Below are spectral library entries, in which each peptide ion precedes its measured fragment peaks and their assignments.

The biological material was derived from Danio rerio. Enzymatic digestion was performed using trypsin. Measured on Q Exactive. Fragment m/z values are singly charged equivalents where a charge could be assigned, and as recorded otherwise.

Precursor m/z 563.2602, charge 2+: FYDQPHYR
101.071	7	imm. Q
102.091	3	?
102.128	7	?
110.072	5	imm. H
118.972	4	?
120.081	100	imm. F
129.102	9	?
133.061	4	?
133.982	7	?
136.076	77	imm. Y
147.113	6	?
158.092	4	y1-NH3
158.964	9	?
174.039	4	?
175.119	26	y1
235.119	8	PH internal
238.125	4	?
244.091	3	DQ internal
251.104	3	YD-CO internal
255.145	3	?
279.096	6	YD internal
283.144	72	a2
288.201	3	?
311.138	12	b2
316.212	16	?
338.182	9	y2
341.673	2	?
426.164	10	b3
443.189	3	?
475.241	5	y3
499.302	13	?
555.267	4	y4-NH3
572.293	80	y4
682.340	4	?
683.327	16	y5-NH3
683.333	16	?
700.352	30	y5
798.352	2	y6-NH3
815.379	64	y6
978.436	22	y7
Assignment confidence: firm, 99%

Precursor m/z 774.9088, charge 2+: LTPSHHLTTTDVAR
110.071	20	imm. H
129.103	7	?
138.066	3	?
140.071	4	?
142.122	2	?
147.112	9	?
175.118	11	y1
185.092	7	PS internal
186.088	2	?
187.144	4	a2
203.102	20	TT internal
213.088	3	?
215.139	6	b2
231.097	19	?
275.124	3	HH internal
304.138	5	PSH-H2O internal
322.153	4	PSH internal
345.222	12	y3
459.208	4	PSHH internal
627.343	3	?
650.330	3	?
655.327	2	b6-H2O
662.348	5	y6
718.869	5	?
740.387	7	?
763.394	24	y7
765.899	21	prec-H2O++
766.407	23	prec-H2O++ isotope
876.473	36	y8
895.415	3	?
990.487	8	?
1013.533	62	y9
1046.475	5	?
1150.592	24	y10
1196.530	3	?
1237.616	5	y11
1316.662	8	y12-H2O
1334.678	100	y12
1445.713	13	?
1548.812	86	prec
Assignment confidence: firm, 99%

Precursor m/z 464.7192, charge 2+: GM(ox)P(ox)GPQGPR
100.076	1	?
102.128	2	?
110.072	3	?
113.071	3	?
124.039	38	?
127.086	1	?
129.102	4	?
130.086	2	?
136.076	2	?
141.066	4	b2-CH4SO
143.081	1	P(ox)G-CO internal
145.097	2	?
147.113	4	?
159.077	2	?
167.055	2	?
171.076	3	P(ox)G internal
173.092	2	?
175.119	3	y1
188.037	18	?
204.134	2	?
205.064	9	b2
223.063	1	?
226.118	1	PQ internal
237.122	1	?
261.155	3	?
306.166	1	y6++
329.191	2	y3
343.015	1	?
359.029	2	?
360.029	2	?
361.026	17	?
430.207	1	?
431.086	6	?
554.304	12	y5
592.293	1	?
611.328	4	y6
707.346	1	y7-NH3
724.372	100	y7
755.351	1	?
864.431	5	?
Assignment confidence: good, 90%